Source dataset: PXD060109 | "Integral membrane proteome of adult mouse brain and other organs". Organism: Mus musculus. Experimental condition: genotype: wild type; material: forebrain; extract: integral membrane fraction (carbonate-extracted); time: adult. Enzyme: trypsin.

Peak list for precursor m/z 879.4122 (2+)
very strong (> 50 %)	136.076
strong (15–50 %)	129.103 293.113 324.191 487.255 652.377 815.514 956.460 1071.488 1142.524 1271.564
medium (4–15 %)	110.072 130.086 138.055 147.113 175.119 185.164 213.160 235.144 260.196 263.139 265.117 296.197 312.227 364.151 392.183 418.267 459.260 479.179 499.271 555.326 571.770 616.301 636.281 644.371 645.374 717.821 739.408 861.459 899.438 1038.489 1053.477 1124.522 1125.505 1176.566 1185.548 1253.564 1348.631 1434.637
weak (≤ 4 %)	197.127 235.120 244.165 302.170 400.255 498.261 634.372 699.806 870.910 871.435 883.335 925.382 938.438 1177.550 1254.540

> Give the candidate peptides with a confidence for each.
1. [Gln->pyro-Glu]-QLVYEADGC[Carbamidomethyl]SPHGTLK [99%]

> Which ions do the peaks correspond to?
147.11 y1; 260.20 y2; 418.27 y4; 555.33 y5; 652.38 y6; 739.41 y7; 899.44 y8; 956.46 y9; 1071.49 y10; 1142.52 y11; 571.77 y11++; 1271.56 y12; 636.28 y12++; 1434.64 y13; 717.82 y13++; 324.19 b3; 487.26 b4; 616.30 b5; 129.10 y1-H2O; 130.09 y1-NH3; 400.26 y4-H2O; 634.37 y6-H2O; 1053.48 y10-H2O; 1124.52 y11-H2O; 1125.51 y11-NH3; 1253.56 y12-H2O; 1254.54 y12-NH3; 197.13 a2; 296.20 a3; 459.26 a4; 185.16 int. LV-CO; 213.16 int. LV; 235.12 int. PH; 235.14 int. VY-CO; 263.14 int. VY; 265.12 int. YE-CO; 293.11 int. YE; 364.15 int. YEA; 392.18 int. VYE; 479.18 int. YEAD; 110.07 H immonium; 136.08 Y immonium

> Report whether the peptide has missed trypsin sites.
No.